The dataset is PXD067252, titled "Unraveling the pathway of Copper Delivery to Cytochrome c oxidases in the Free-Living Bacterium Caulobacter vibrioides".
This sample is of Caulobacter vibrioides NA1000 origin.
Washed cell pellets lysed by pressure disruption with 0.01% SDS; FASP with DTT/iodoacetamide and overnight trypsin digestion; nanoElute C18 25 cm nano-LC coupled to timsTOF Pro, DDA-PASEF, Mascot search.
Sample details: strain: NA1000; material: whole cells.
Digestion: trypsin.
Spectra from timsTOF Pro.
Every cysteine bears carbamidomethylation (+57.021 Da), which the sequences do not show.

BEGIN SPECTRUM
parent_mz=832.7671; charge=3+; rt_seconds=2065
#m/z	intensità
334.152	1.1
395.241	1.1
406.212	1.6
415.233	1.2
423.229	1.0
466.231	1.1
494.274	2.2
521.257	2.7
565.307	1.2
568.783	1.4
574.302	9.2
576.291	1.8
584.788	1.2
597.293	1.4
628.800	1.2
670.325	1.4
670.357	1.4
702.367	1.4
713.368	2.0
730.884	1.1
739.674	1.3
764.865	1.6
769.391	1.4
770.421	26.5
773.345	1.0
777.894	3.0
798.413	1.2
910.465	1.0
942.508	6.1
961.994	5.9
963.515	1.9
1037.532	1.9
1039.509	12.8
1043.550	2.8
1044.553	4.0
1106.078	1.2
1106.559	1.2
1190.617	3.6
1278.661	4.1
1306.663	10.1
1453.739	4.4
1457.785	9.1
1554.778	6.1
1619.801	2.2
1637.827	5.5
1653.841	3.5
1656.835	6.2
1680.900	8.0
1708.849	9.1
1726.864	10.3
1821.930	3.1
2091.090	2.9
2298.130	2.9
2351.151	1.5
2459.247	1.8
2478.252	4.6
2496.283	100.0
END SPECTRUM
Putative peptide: VVSHAAHAHEPGLFTTAPVPAMQK
Certainty: 0.99
Other contenders: none
Chemical formula: C112H174N32O31S; Error: +2.1 ppm; Matched intensity: 79%; Backbone bonds with an ion: 15 of 23; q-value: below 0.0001; Observed mass: 2495.279 Da; Residues the ladder does not order: S3-H4, A8-H9, T16-A17, P18-V19, P20-A21, M22-K24
Fragment assignments:
395.241 → a4
406.212 → y3
415.233 → internal-PGLF
423.229 → b4
494.274 → b5
565.307 → b6
568.783 → b11++
574.302 → y5
597.293 → b12++
702.367 → b7
770.421 → y7
777.894 → b15++
910.465 → b9
942.508 → y9
961.994 → b19++
1037.532 → y20++
1039.509 → b10
1043.550 → y10
1190.617 → y11
1306.663 → b13
1453.739 → b14
1457.785 → y14
1554.778 → b15
1637.827 → b16-H2O
1708.849 → b17-H2O
1726.864 → b17
2091.090 → b21
2298.130 → y22
2496.283 → p